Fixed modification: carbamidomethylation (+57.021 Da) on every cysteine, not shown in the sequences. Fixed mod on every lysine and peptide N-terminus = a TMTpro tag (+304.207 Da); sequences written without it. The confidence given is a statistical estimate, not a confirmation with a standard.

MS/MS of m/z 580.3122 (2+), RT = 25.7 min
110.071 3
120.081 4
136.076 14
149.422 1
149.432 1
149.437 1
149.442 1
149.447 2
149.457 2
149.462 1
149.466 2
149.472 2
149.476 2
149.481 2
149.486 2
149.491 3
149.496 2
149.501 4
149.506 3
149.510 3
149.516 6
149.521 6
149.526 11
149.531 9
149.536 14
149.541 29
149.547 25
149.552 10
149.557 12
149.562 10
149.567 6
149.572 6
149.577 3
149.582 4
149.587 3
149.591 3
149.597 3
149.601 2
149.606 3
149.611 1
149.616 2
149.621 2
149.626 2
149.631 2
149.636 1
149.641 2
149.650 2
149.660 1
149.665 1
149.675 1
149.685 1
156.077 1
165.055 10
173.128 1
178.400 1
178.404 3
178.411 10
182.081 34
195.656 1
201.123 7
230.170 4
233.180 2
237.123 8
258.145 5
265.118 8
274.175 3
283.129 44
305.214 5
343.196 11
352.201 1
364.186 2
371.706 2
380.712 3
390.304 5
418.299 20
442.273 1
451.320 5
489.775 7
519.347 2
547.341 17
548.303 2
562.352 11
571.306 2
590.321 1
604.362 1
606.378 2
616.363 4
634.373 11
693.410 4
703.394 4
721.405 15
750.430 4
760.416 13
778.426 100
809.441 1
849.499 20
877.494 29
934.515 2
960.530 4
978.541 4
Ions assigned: Y immonium = 136.076; int(VT-CO) = 173.128; y1 = 182.081; int(VT) = 201.123; int(GVT) = 258.145; y2-H2O = 265.118; y2 = 283.129; intact tag = 305.214; y3-H2O = 364.186; a1 = 390.304; b1 = 418.299; a2 = 519.347; b2 = 547.341; parent-H2O 2+ = 571.306; a3 = 606.378; b3-H2O = 616.363; b3 = 634.373; a4 = 693.410; b4-H2O = 703.394; b4 = 721.405; a5 = 750.430; b5-H2O = 760.416; b5 = 778.426; a6 = 849.499; b6 = 877.494; b7-H2O = 960.530; b7 = 978.541
Sequence: IESSGVTY
Assignment confidence: 0.99
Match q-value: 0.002 | Protein's organism: Homo sapiens | Precursor neutral mass: 1158.610 Da | Termini: one end was not made by the enzyme | Order taken from the database: none

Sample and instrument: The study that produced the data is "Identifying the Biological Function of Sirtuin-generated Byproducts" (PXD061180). The sample originates from Homo sapiens. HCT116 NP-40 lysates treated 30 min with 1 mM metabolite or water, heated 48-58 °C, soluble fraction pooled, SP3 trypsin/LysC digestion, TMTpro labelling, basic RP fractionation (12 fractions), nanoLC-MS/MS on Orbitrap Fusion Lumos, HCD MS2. Conditions of this sample: strain: HCT116; material: cell lysate; extract: soluble fraction after 48-58 °C heat gradient; multiplexed treatments: water control, O-acetyl-ADP-ribose, ADP-ribose, nicotinamide, NAD, AMP (1 mM each). Proteins were digested with trypsin. Tandem mass spectra were obtained on Orbitrap Fusion Lumos by means of HCD fragmentation.